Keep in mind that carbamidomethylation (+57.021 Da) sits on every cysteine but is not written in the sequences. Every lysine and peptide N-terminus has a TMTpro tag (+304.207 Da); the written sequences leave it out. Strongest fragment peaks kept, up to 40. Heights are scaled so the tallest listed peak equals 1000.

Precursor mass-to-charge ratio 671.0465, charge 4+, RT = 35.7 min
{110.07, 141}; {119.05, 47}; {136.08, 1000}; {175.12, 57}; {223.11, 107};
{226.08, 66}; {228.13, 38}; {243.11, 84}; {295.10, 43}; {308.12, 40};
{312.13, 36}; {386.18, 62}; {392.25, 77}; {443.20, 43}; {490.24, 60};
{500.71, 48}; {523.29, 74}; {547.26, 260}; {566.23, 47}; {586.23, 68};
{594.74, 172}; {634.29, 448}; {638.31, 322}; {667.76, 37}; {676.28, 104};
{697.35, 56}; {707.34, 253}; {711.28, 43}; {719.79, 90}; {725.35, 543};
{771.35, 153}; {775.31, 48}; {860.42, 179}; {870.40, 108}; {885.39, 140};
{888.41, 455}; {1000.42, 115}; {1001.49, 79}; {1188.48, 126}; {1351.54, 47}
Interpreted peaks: 110.07 = immonium H | 136.08 = immonium Y | 175.12 = y1+ | 228.13 = int LN | 243.11 = int NQ | 308.12 = int SYG | 386.18 = y9++ | 392.25 = b1+ | 443.20 = y10++ | 490.24 = y6+ | 500.71 = y11++ | 523.29 = b2+ | 547.26 = y7+ | 566.23 = y12++ | 586.23 = y13-NH3++ | 594.74 = y13++ | 634.29 = y8+ | 638.31 = b3+ | 667.76 = y14-NH3++ | 676.28 = y14++ | 697.35 = a4+ | 707.34 = b4-H2O+ | 711.28 = y15-NH3++ | 719.79 = y15++ | 725.35 = b4+ | 771.35 = y9+ | 775.31 = y16-NH3++ | 860.42 = a5+ | 870.40 = b5-H2O+ | 885.39 = y10+ | 888.41 = b5+ | 1000.42 = y11+ | 1001.49 = b6+ | 1188.48 = y13+ | 1351.54 = y14+
Proposed sequence: SMDSYLNQSYGMDNHSGGGGGSR
Est. probability: 99%
Modifications: only the fixed ones | Chemical formula: C102[13C]7H166N32[15N]2O41S2 | Mass error: +0.1 ppm | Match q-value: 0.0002 | Source protein: DBIRD complex subunit ZNF326 (ZNF326, Q5BKZ1) | Species: Homo sapiens | Measured neutral mass: 2680.157 Da | Order taken from the database: N7-Q8, G18-S22

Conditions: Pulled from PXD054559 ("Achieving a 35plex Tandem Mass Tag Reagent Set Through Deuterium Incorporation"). The biological material was derived from Homo sapiens. Sample conditions: material: cells. Proteins were cut into peptides with trypsin. Frag. method: HCD.